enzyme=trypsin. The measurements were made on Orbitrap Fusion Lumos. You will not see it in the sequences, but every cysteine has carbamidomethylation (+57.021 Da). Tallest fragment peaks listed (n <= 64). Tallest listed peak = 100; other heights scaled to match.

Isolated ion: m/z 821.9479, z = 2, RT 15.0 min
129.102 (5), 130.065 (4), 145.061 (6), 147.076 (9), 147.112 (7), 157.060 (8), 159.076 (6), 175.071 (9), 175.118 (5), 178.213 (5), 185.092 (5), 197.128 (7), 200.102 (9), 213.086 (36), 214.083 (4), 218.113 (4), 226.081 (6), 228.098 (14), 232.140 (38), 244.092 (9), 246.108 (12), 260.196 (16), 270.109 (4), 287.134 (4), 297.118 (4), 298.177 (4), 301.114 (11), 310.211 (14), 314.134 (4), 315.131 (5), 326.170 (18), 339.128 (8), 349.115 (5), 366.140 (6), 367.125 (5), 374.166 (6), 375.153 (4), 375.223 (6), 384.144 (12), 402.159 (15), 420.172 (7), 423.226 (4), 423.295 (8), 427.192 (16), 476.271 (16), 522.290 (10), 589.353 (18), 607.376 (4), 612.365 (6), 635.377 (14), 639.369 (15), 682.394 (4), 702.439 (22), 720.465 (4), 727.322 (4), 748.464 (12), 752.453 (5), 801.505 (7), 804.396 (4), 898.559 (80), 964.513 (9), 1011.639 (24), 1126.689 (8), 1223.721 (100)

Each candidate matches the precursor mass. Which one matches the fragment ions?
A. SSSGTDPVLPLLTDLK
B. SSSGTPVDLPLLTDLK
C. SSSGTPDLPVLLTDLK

C fits best.

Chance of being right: 99%
Peaks accounted for:
ion	m/z
y1-H2O	129.102
SG internal	145.061
a2	147.076
y1	147.112
b2-H2O	157.060
GT internal	159.076
b2	175.071
PD-CO internal	185.092
PV internal	197.128
PD internal	213.086
SGT-H2O internal	228.098
b3-H2O	244.092
SGT internal	246.108
y2	260.196
b4-H2O	301.114
LPV internal	310.211
TPD internal	314.134
PDL internal	326.170
y3	375.223
b5-H2O	402.159
b5	420.172
PDLP internal	423.226
LPVL internal	423.295
y4	476.271
PDLPV internal	522.290
y5	589.353
y11(2+)	612.365
PDLPVL internal	635.377
PVLLTD internal	639.369
y13-H2O(2+)	682.394
y6	702.439
b8-H2O	727.322
y7	801.505
y8	898.559
y9	1011.639
y11	1223.721